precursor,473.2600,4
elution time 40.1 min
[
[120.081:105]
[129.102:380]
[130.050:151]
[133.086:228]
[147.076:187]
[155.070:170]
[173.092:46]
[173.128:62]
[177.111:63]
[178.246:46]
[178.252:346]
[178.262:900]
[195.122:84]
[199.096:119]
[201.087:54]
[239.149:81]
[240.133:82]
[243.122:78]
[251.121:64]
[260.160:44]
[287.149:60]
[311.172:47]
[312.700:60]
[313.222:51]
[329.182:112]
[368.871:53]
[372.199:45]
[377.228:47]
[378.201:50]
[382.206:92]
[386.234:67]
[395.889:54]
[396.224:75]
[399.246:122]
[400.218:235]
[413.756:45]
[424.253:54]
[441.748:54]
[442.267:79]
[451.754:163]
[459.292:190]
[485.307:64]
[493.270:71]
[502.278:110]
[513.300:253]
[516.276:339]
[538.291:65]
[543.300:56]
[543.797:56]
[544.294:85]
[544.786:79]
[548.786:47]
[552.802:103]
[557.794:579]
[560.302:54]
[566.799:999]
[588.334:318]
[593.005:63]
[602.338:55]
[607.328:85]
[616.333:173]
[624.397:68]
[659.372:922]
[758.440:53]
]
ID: RKNPKFMETVAEKALQ
Probability correct: 0.99
PTMs: none
Chemical formula: C83H140N24O24S
Share of listed intensity explained: 56%
Cleavages seen: 11 of 15
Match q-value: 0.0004
Taxon: Homo sapiens
Fragment ions: b9++ (566.799) | y6+ (659.372) | b9-H2O++ (557.794) | b8++ (516.276) | y5+ (588.334) | AEKA internal (400.218) | y4+ (459.292) | y1+ (147.076) | b10++ (616.333) | b7++ (451.754) | y1-NH3+ (130.050) | b3+ (399.246) | AEK internal (329.182) | imm(F) (120.081) | b10-H2O++ (607.328) | b14+++ (544.294) | y4-NH3+ (442.267) | b5+ (624.397) | b6++ (386.234) | b5++ (312.700) | AE internal (201.087) | y7+ (758.440) | KAL internal (313.222) | b9+++ (378.201) | AEK-H2O internal (311.172) | b6-H2O++ (377.228) | AE-CO internal (173.092) | y2+ (260.160)

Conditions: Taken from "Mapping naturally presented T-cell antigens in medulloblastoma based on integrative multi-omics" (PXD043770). Sample source (organism): Homo sapiens. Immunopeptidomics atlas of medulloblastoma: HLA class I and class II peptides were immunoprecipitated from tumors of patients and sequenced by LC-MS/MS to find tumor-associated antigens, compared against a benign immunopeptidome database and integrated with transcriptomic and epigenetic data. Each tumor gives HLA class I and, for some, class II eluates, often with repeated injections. Experimental condition: material: brain tumor tissue; clinical group: medulloblastoma; extract: HLA class II immunoprecipitation (Tü39 and L243). The peptides were measured without protease digestion. These are HCD spectra acquired on Orbitrap Fusion Lumos.